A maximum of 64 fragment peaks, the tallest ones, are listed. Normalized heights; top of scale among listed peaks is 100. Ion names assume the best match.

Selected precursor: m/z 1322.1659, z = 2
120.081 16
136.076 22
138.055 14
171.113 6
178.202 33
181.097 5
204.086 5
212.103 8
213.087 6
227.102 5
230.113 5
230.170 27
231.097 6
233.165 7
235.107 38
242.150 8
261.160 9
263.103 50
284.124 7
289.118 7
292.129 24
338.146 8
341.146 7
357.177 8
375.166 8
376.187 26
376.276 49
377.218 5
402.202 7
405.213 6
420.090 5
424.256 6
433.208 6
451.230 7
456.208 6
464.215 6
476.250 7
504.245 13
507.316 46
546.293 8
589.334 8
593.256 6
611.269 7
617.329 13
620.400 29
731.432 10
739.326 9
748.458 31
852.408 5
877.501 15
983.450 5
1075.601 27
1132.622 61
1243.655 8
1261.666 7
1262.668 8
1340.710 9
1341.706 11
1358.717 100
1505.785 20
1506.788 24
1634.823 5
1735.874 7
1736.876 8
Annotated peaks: 376.276 y1 +K(tmt); 507.316 y2 +M; 620.400 y3 +L; 748.458 y4 +Q; 877.501 y5 +E; 1075.601 y7 +PT; 1132.622 y8 +G; 1261.666 y9 +E; 1358.717 y10 +P; 1505.785 y11 +F; 1634.823 y12 +E; 1735.874 y13 +T; 263.103 b2 +DF; 376.187 b3 +L; 546.293 b5 +LG; 617.329 b6 +A; 731.432 y4-17; 1243.655 y9-18; 1340.710 y10-18; 235.107 a2; 589.334 a6; 171.113 int LG; 212.103 int QT-18; 213.087 int TE-18; 227.102 int PE; 230.113 int QT; 231.097 int TE; 233.165 int FL-28; 242.150 int QL; 261.160 int FL; 284.124 int PEG; 292.129 int YQ; 405.213 int LGAY; 456.208 int PTEQ; 464.215 int AYQT; 611.269 int PEGPTE; 120.081 F immonium; 136.076 Y immonium; 230.170 intact tag; 1262.668 y9+i; 1341.706 y10-18+i; 1506.788 y11+i; 1736.876 y13+i
Call: DFLLGAYQTEFPEGPTEQLMK(tmt)
Confidence: 99%
Other possibilities: n/a
PTMs: a TMT 6/10/11-plex tag on K21
Formula: C118[13C]4H184N25[15N]O37S
Theoretical neutral mass: 2642.3141 Da
Precursor mass error: +1.2 ppm
Matched intensity: 82%
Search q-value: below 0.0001
Protein: Bifunctional epoxide hydrolase 2 (Ephx2, P34914)
Organism: Mus musculus
Neutral mass: 2642.317 Da
Order not shown by the fragments: D1-F2, L4-G5, Y7-Q8, P15-T16

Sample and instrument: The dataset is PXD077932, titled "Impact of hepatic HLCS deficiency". The sample comes from Mus musculus. Cleaved with trypsin. The instrument in this experiment was Orbitrap Fusion Lumos; ions were fragmented by HCD.